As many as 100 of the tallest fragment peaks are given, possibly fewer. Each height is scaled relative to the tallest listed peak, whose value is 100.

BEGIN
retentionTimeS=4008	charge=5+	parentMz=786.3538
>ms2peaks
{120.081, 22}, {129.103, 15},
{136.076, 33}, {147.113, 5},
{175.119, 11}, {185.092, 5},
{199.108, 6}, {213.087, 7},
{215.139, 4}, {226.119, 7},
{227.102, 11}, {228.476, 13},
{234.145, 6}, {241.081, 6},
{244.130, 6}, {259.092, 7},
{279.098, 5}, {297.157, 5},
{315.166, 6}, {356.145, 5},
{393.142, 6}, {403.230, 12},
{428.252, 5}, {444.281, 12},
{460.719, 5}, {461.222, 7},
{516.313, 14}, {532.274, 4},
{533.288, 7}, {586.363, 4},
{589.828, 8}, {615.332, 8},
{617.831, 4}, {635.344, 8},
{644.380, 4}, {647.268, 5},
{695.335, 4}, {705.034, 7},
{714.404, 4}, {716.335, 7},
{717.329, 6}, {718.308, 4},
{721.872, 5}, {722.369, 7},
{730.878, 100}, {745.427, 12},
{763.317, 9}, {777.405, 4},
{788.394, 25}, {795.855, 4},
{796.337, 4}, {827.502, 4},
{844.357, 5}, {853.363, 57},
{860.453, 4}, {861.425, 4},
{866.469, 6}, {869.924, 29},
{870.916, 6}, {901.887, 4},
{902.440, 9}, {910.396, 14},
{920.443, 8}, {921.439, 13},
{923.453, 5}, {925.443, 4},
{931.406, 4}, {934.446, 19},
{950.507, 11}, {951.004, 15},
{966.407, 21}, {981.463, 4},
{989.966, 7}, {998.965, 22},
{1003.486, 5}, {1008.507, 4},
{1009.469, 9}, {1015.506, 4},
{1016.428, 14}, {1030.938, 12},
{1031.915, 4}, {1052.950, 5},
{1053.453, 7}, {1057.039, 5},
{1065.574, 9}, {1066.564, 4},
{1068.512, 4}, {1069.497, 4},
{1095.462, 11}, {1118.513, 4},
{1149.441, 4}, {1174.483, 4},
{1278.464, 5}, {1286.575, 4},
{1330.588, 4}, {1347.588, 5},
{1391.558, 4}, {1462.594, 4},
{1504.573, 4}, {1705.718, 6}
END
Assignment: DKALEEEEDDRPYDPEEEYDPERAFDTQLVER - 99%
Modified residues: none; Chemical formula: C167H247N43O67; Monoisotopic mass: 3926.7242 Da; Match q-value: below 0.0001; Source protein: Death-inducer obliterator 1 (DIDO1, Q9BTC0); Location: 1373-1404; Order not shown by the fragments: D1-K2, E5-D10, P12-Y13, P21-E22, R23-F25, V30-E31
Interpreted peaks: [(175.12, "y1"), (403.23, "y3"), (516.31, "y4"), (644.38, "y5"), (745.43, "y6"), (860.45, "y7"), (617.83, "y10++"), (730.88, "y12++"), (788.39, "y13++"), (869.92, "y14++"), (934.45, "y15++"), (998.97, "y16++"), (244.13, "b2"), (315.17, "b3"), (428.25, "b4"), (1174.48, "b10"), (1330.59, "b11"), (795.86, "b13++"), (1705.72, "b14"), (853.36, "b14++"), (901.89, "b15++"), (966.41, "b16++"), (1030.94, "b17++"), (1095.46, "b18++"), (721.87, "y12-H2O++"), (722.37, "y12-NH3++"), (925.44, "y15-H2O++"), (989.97, "y16-H2O++"), (226.12, "b2-H2O"), (227.10, "b2-NH3"), (297.16, "b3-H2O"), (844.36, "b14-H2O++"), (185.09, "DP-CO internal"), (213.09, "DP internal"), (241.08, "EE-H2O internal"), (259.09, "EE internal"), (279.10, "YD internal"), (356.15, "PEE internal"), (716.34, "PERAFD internal"), (120.08, "imm. F"), (136.08, "imm. Y")]

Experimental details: Species sampled: Homo sapiens. Recorded for this sample: strain: HEK-293T; material: nuclear extract; extract: mNeonGreen-Trap immunoprecipitation. The sample was digested using trypsin. Setup: Orbitrap Exploris 480, HCD.